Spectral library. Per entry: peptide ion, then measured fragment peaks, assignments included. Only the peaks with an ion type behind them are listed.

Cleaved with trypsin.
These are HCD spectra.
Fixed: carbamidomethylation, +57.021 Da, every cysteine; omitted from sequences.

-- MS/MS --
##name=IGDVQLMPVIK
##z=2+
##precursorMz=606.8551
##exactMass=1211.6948
| m/z | I | assignment |
| ---: | ---: | ---: |
| 129.103 | 100 | y1-H2O |
| 130.087 | 13 | y1-NH3 |
| 143.118 | 62 | a2 |
| 147.113 | 19 | y1 |
| 171.113 | 18 | b2 |
| 260.198 | 9 | y2 |
| 286.140 | 33 | b3 |
| 310.214 | 8 | internal PVI |
| 456.319 | 30 | y4 |
| 513.263 | 7 | b5 |
| 587.360 | 10 | y5 |
| 700.447 | 13 | y6 |
| 828.499 | 7 | y7 |
| 1099.614 | 11 | y10 |
Estimated confidence: high